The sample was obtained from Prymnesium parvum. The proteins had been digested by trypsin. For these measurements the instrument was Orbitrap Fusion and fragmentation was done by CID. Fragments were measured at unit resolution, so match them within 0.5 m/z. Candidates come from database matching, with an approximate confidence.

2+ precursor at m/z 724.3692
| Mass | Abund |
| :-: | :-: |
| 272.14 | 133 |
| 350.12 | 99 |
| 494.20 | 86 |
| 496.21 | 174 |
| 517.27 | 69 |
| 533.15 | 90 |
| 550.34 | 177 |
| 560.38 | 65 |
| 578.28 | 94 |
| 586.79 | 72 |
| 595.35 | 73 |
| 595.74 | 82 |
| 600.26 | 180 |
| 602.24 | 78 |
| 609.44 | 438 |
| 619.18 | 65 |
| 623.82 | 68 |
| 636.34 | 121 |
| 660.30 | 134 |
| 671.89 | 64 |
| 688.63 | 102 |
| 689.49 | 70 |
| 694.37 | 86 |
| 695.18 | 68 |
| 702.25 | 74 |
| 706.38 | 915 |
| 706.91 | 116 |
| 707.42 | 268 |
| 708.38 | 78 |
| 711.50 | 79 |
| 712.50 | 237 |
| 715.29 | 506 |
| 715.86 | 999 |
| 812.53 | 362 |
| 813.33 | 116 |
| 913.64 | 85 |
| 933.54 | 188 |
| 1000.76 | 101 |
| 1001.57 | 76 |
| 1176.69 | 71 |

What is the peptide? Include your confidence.
1) ASTSTSTPISTAAPR [0.99]

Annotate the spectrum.
272.14  y2
517.27  b6-H2O
602.24  y6
636.34  b7
715.86  precursor-H2O++
812.53  y8
813.33  y8 isotope
913.64  y9
933.54  b10
1000.76  y10
1001.57  y10 isotope
1176.69  b13